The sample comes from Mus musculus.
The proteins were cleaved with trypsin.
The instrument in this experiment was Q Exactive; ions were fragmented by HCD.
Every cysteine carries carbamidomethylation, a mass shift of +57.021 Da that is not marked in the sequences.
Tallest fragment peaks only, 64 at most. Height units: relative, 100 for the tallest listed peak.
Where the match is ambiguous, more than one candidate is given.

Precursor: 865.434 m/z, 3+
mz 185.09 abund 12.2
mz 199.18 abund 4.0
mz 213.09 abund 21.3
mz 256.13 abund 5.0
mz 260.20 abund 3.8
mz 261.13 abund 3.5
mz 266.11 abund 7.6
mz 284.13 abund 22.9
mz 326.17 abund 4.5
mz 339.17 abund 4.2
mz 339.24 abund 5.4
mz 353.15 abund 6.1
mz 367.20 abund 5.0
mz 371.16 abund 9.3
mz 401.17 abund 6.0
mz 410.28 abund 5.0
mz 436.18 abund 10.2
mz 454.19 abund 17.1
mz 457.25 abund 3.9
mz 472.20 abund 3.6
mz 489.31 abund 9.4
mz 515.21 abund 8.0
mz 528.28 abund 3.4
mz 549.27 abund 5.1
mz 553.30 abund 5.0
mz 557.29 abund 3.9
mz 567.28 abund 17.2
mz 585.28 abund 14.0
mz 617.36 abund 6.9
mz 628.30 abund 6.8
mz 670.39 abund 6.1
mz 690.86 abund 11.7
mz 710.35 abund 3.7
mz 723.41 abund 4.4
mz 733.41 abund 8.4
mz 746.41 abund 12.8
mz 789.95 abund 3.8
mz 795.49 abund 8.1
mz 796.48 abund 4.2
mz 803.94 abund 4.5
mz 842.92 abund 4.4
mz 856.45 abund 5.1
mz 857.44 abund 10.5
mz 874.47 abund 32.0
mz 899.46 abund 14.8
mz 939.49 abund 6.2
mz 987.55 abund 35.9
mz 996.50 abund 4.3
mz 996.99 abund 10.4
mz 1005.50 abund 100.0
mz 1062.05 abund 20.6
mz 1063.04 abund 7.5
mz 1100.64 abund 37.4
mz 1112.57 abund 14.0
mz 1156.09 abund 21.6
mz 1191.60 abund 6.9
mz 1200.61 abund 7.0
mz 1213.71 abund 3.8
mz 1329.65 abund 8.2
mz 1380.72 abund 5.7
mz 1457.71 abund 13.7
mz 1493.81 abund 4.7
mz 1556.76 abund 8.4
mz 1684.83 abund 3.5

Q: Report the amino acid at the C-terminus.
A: Residue: lysine (K).

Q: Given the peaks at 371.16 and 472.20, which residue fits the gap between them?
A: The interval measures 101.04 and matches threonine (T), residue mass 101.05.

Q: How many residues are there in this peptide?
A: Length: 23 residues.

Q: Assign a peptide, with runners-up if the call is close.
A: DPASTLPDIQVQENFSESRIYGK
Posterior probability: 99%

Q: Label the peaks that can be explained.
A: {"1005.50": "y17^2+", "284.13": "b3", "1156.09": "y20^2+", "213.09": "b2", "1062.05": "y18^2+", "567.28": "b6-H2O", "454.19": "b5-H2O", "899.46": "y15^2+", "585.28": "b6", "1112.57": "y19^2+", "1457.71": "y12", "185.09": "a2", "996.99": "y17-NH3^2+", "371.16": "b4", "1556.76": "y13", "1329.65": "y11", "266.11": "b3-H2O", "1200.61": "y10", "1191.60": "y21^2+", "939.49": "y8", "353.15": "b4-H2O", "367.20": "y3", "553.30": "PDIQV internal", "256.13": "a3", "326.17": "LPD internal", "723.41": "y6", "842.92": "y14^2+", "996.50": "y17-H2O^2+", "557.29": "a6", "472.20": "b5", "1684.83": "y14"}

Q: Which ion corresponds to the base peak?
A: That's y17^2+ at m/z 1005.50, in other words the last 17 residues (PDIQVQENFSESRIYGK), charge 2+.

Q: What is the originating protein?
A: Protein AMBP (Ambp, Q07456), residues 20 to 42.